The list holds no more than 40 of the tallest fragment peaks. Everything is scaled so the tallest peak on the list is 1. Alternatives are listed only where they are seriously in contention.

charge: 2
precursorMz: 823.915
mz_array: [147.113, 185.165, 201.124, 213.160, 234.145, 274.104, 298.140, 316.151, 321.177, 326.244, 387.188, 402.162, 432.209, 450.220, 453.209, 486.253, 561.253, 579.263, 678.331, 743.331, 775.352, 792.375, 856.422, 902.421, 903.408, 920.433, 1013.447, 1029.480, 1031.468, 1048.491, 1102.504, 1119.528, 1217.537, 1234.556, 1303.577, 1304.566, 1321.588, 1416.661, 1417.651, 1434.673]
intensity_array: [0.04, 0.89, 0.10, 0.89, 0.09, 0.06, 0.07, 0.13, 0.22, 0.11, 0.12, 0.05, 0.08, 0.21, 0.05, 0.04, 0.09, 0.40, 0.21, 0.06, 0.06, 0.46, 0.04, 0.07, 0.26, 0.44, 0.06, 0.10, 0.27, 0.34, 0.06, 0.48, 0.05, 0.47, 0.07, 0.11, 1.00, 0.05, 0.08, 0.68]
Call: LVLSDAQQNVEESSK
Probability correct: 0.99
PTMs: none
Matched intensity: 96%
Bonds covered: 13 of 14
Protein: Ankyrin-1-like isoform X1 (LOC113497879, A0A7E5VYS0)
Location: 2478-2492
Taxon: Trichoplusia ni
Order taken from the database: L1-V2
Identified fragments: y1+ 147.11, a2+ 185.17, int. LS 201.12, b2+ 213.16, y2+ 234.15, int. SDA 274.10, int. LSD-H2O 298.14, int. LSD 316.15, y3+ 321.18, b3+ 326.24, int. LSDA 387.19, int. SDAQ 402.16, y4-H2O+ 432.21, y4+ 450.22, y5-H2O+ 561.25, y5+ 579.26, y6+ 678.33, y7-NH3+ 775.35, y7+ 792.38, y8-H2O+ 902.42, y8-NH3+ 903.41, y8+ 920.43, y9-NH3+ 1031.47, y9+ 1048.49, y10-NH3+ 1102.50, y10+ 1119.53, y11-NH3+ 1217.54, y11+ 1234.56, y12-H2O+ 1303.58, y12-NH3+ 1304.57, y12+ 1321.59, y13-H2O+ 1416.66, y13-NH3+ 1417.65, y13+ 1434.67

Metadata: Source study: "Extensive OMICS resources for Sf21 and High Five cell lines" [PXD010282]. The study covers Spodoptera frugiperda and Trichoplusia ni. Conditions of this sample: strain: High Five; material: cells; extract: tryptic peptides, high pH reversed-phase prefractionated; method: MaxQuant Andromeda peak list, HCD FTMS. Digested with trypsin. Fragment m/z values are singly charged equivalents where a charge could be assigned, and as recorded otherwise.